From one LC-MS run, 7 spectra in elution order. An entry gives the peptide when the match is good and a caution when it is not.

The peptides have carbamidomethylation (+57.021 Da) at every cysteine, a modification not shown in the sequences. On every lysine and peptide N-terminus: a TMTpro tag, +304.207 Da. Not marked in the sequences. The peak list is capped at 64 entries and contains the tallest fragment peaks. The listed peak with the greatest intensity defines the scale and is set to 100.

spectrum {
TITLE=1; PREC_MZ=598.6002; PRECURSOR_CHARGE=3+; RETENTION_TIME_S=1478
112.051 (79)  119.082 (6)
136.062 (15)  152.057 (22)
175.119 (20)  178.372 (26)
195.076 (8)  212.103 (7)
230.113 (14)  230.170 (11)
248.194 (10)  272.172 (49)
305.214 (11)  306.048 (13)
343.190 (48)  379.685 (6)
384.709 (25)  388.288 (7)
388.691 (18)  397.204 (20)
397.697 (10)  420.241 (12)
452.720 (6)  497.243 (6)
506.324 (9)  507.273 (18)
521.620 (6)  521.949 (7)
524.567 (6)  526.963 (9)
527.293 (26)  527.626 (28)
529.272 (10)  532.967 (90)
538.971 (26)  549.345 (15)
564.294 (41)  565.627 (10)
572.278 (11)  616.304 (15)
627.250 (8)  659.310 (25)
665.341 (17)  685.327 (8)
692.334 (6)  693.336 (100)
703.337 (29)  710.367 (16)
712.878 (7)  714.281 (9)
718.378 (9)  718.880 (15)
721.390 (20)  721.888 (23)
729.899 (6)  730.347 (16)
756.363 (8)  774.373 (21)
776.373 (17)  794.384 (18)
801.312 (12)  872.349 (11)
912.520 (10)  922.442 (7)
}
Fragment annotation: {"y1": 175.119, "y2": 272.172, "whole tag": 305.214, "b1": 420.241, "b2": 507.273, "y5-H3PO4": 529.272, "b3": 564.294, "y6-H3PO4": 616.304, "y5": 627.250, "a4": 665.341, "b4": 693.336, "y7-H3PO4": 703.337, "y6": 714.281, "y8-H3PO4": 774.373, "b5-H2O": 776.373, "b5": 794.384, "y7": 801.312, "y8": 872.349, "b6": 922.442}
Matches:
1) DSGETQASSSTS(+79.97)PR - 90%
Modified residues: phosphorylation on S12
Calculated mass: 1792.7801 Da
Precursor mass error: -0.7 ppm

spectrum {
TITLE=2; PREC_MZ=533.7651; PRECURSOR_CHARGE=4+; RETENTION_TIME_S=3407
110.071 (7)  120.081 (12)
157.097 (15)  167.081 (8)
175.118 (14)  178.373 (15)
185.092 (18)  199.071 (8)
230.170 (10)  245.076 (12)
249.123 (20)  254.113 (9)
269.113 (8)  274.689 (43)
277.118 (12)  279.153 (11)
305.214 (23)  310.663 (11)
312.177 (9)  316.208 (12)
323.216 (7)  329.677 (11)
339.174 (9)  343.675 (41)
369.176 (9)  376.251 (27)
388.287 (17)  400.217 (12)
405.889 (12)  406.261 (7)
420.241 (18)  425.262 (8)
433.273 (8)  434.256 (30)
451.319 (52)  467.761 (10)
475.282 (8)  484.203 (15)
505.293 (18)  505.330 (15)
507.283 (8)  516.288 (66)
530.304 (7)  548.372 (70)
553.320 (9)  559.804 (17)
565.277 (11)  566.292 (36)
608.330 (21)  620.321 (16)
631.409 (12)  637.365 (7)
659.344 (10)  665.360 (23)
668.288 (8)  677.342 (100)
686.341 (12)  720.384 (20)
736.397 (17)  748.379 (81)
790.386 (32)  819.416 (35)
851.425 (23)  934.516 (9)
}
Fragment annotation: {"PS-CO internal": 157.097, "PS-H2O internal": 167.081, "PS internal": 185.092, "ED internal": 245.076, "y2(2+)": 274.689, "whole tag": 305.214, "y3-H3PO4(2+)": 316.208, "PSPS internal": 369.176, "b1": 376.251, "y1": 451.319, "y6-H3PO4(2+)": 467.761, "b2": 505.293, "y7-H3PO4(2+)": 516.288, "y2": 548.372, "y8-H3PO4(2+)": 559.804, "y7(2+)": 565.277, "y9-H3PO4(2+)": 608.330, "b3": 620.321, "y3-H3PO4": 631.409, "b4": 677.342, "a5": 720.384, "b5": 748.379, "b6": 819.416, "y6-H3PO4": 934.516}
Matches:
1) AEDGAAPSPSSET(+79.97)PK - 95%
Modified residues: phosphorylation on T13
Calculated mass: 2131.0331 Da
Precursor mass error: -0.9 ppm

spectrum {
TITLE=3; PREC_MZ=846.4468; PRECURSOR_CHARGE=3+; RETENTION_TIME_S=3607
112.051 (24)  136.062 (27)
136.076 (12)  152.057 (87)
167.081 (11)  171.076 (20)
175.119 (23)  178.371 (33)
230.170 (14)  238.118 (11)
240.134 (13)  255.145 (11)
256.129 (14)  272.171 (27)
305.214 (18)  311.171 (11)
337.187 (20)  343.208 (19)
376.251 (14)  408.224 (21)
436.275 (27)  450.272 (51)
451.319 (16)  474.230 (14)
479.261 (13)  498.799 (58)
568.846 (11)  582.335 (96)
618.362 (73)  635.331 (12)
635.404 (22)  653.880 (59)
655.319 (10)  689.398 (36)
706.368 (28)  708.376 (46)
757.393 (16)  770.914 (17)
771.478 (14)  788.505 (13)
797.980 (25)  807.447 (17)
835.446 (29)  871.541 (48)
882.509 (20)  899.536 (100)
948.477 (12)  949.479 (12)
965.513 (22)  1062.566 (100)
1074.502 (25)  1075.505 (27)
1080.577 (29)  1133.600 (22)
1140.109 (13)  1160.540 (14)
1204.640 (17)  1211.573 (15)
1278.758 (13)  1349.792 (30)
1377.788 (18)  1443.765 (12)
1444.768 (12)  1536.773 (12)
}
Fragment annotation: {"y1": 175.119, "APS-H2O internal": 238.118, "APA internal": 240.134, "y2-NH3": 255.145, "APS internal": 256.129, "y2": 272.171, "whole tag": 305.214, "APAA internal": 311.171, "PPAA internal": 337.187, "y3": 343.208, "PPAAA internal": 408.224, "b6(2+)": 450.272, "PPAAAA internal": 479.261, "b7(2+)": 498.799, "y6": 582.335, "b10(2+)": 618.362, "b11(2+)": 653.880, "b12(2+)": 689.398, "y8-H3PO4": 708.376, "y18-H3PO4(2+)": 770.914, "b5": 771.478, "y9-H3PO4": 807.447, "a6": 871.541, "b6-NH3": 882.509, "b6": 899.536, "y11-H3PO4": 965.513, "y12": 1160.540, "y14-H3PO4": 1204.640, "a12": 1349.792, "b12": 1377.788, "y17-H3PO4": 1443.765, "y17-H3PO4 M+1": 1444.768}
Matches:
1) RAPAAQPPAAAAPSAVGS(+79.97)PAAAPR - 99%
Modified residues: phosphorylation on S18
Calculated mass: 2536.3236 Da
Precursor mass error: -2.0 ppm

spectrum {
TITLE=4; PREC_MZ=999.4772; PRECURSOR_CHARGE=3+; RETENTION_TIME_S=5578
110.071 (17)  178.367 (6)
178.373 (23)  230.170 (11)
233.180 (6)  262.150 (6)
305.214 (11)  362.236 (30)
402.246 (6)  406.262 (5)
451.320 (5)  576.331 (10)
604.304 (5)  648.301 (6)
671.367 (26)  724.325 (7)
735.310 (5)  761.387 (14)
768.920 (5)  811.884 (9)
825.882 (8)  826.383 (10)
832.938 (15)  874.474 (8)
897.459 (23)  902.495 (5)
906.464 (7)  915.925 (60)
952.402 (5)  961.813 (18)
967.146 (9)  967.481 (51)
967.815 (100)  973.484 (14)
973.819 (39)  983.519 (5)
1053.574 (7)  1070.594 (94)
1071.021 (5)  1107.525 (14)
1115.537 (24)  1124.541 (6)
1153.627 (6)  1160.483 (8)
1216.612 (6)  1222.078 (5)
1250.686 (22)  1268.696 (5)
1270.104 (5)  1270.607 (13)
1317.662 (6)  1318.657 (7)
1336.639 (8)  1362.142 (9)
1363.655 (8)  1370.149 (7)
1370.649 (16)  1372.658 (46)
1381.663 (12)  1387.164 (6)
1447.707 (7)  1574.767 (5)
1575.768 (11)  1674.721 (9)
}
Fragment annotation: {"imm(H)": 110.071, "y2": 262.150, "whole tag": 305.214, "b1": 406.262, "b3-H3PO4": 576.331, "y9-NH3": 983.519, "y11": 1216.612, "y12": 1317.662, "y12 M+1": 1318.657, "y14": 1574.767}
Matches:
1) TTS(+79.97)PATDAGHVQETSEPSLQALESR - 75%
2) TT(+79.97)SPATDAGHVQETSEPSLQALESR - 15%

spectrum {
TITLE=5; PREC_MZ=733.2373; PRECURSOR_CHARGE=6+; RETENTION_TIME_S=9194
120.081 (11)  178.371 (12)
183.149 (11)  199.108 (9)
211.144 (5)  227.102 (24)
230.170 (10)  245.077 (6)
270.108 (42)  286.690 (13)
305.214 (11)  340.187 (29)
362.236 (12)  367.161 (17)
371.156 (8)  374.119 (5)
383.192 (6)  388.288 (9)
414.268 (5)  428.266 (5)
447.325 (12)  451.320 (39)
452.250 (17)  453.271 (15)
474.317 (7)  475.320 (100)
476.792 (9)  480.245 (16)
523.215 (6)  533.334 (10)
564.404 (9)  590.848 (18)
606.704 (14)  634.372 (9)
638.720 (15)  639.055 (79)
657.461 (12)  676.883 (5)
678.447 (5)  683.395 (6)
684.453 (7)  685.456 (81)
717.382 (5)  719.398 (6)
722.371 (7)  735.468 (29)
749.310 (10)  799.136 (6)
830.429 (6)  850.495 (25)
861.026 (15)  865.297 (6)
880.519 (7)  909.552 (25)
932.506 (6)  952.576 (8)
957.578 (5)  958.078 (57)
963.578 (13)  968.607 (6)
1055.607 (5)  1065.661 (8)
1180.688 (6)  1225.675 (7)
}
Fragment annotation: {"PGD internal": 270.108, "whole tag": 305.214, "PEL internal": 340.187, "b1": 362.236, "PGDP internal": 367.161, "PTGD internal": 371.156, "LPGD internal": 383.192, "a2": 447.325, "y1": 451.320, "PELL internal": 453.271, "b2": 475.320, "PGDPL internal": 480.245, "y2": 564.404, "y12(3+)": 638.720, "a4": 657.461, "y3": 678.447, "b4": 685.456, "y4": 735.468, "PPPKEV internal": 952.576, "y12(2+)": 957.578, "PPKEVI internal": 968.607, "b8": 1055.607, "b10-H3PO4": 1225.675}
Matches:
1) GIPLPTGDTS(+79.97)PEPELLPGDPLPPPKEVINGNIK - 75%
2) GIPLPTGDT(+79.97)SPEPELLPGDPLPPPKEVINGNIK - 10%

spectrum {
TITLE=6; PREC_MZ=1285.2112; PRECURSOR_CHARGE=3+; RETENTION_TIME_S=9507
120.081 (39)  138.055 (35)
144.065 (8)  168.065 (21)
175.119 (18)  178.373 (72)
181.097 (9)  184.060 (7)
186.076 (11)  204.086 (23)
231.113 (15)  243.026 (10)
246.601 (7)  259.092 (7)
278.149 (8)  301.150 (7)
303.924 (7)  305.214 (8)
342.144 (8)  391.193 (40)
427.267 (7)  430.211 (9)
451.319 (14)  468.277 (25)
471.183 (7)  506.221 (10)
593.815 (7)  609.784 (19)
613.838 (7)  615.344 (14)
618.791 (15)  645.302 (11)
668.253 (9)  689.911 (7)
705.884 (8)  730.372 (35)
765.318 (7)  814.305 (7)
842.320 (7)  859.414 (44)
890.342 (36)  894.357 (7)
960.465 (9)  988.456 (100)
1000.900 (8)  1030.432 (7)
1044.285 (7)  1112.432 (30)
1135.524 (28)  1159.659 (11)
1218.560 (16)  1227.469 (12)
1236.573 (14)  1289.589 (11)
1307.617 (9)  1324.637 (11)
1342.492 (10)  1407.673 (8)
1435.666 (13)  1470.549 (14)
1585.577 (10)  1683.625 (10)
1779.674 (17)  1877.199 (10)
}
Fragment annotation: {"imm(F)": 120.081, "y1": 175.119, "EE internal": 259.092, "TAQ internal": 301.150, "whole tag": 305.214, "y3": 391.193, "b1": 468.277, "y4": 506.221, "b2": 615.344, "PPDQDD internal": 668.253, "b3": 730.372, "y6": 765.318, "b4": 859.414, "y15(2+)": 890.342, "y7": 894.357, "a5": 960.465, "b5": 988.456, "y9": 1112.432, "b6": 1135.524, "b7-H2O": 1218.560, "y10": 1227.469, "b7": 1236.573, "b8-H2O": 1289.589, "b8": 1307.617, "y11": 1342.492, "a9": 1407.673, "b9": 1435.666, "y12": 1470.549, "y13": 1585.577, "y15": 1779.674}
Matches:
1) YFDEEFTAQMITIT(+79.97)PPDQDDSMECVDSER - 70%
2) YFDEEFTAQMIT(+79.97)ITPPDQDDSMECVDSER - 30%

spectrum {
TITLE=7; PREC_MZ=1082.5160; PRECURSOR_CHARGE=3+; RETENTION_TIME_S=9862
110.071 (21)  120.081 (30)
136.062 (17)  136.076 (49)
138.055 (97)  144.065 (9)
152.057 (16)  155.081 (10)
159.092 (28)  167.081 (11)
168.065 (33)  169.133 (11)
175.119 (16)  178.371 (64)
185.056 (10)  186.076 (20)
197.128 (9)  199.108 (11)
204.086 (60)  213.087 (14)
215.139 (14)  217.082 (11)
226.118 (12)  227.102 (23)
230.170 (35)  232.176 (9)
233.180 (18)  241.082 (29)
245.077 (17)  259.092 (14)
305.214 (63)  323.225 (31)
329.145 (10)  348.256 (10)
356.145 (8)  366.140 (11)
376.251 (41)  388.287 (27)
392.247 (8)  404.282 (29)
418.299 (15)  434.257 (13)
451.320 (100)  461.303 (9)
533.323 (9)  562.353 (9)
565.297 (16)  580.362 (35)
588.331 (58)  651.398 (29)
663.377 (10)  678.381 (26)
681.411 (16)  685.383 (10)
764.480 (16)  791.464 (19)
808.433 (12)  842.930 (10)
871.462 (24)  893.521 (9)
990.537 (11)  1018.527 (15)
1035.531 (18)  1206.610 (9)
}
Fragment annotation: {"imm(F)": 120.081, "imm(Y)": 136.076, "imm(W)": 159.092, "whole tag": 305.214, "AQE internal": 329.145, "a1": 348.256, "b1": 376.251, "y1": 451.320, "y2-H2O": 562.353, "y2": 580.362, "b3": 588.331, "y3": 651.398, "b4": 685.383, "y4": 764.480, "b5": 871.462, "y5": 893.521, "a6": 990.537, "b6": 1018.527, "b8": 1206.610}
Matches:
1) APDPWFSTYDS(+79.97)TCQIAQEIAEK - 40%
2) APDPWFSTY(+79.97)DSTCQIAQEIAEK - 30%
3) APDPWFSTYDST(+79.97)CQIAQEIAEK - 15%
4) APDPWFS(+79.97)TYDSTCQIAQEIAEK - 5%

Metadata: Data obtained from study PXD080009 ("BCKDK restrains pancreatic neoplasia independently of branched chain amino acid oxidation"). The origin of the sample is Mus musculus. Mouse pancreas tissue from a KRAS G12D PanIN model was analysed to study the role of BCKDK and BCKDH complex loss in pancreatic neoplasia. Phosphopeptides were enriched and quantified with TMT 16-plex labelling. The proteins were cleaved with trypsin. Instrument = Orbitrap Fusion Lumos; fragmentation = HCD.